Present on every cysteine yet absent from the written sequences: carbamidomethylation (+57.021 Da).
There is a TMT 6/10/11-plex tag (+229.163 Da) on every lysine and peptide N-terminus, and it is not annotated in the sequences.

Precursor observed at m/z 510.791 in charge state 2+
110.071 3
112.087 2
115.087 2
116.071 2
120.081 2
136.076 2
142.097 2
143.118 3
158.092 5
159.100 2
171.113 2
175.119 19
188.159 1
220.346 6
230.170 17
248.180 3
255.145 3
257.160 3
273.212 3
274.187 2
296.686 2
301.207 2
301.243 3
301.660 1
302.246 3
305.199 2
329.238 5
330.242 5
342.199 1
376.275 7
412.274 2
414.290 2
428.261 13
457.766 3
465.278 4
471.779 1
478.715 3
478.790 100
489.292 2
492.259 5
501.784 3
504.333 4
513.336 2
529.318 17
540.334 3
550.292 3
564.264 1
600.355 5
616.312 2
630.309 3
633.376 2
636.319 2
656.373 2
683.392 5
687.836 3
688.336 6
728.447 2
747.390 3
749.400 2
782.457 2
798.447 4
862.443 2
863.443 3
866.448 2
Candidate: ALDAM(ox)VR
Match probability: 99%
Next best: none
Mods: oxidation on M5; Formula: C40[13C]4H78N11[15N]O13S; Intensity explained: 64%; Backbone bonds with an ion: 6 of 6; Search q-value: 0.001; Observed mass: 1019.567 Da; Stretches of unproven order: none
Explained peaks: 112.087 (R-NH3 immonium), 158.092 (y(1)-NH3), 175.119 (y(1)), 230.170 (tag ion), 257.160 (y(2)-NH3), 273.212 (a(1)), 274.187 (y(2)), 301.207 (b(1)), 414.290 (b(2)), 428.261 (y(4)-CH4SO), 478.790 (prec-CH4SO++), 492.259 (y(4)), 501.784 (prec-H2O++), 529.318 (b(3)), 600.355 (b(4)), 656.373 (y(6)-CH4SO), 683.392 (b(5)-CH4SO), 747.390 (b(5)), 782.457 (b(6)-CH4SO)

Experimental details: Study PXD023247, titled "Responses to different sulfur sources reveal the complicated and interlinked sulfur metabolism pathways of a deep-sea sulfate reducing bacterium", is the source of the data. Sample species: Oceanidesulfovibrio marinus. The enzyme used for digestion was trypsin. MS instrument: Q Exactive Plus | fragmentation: HCD.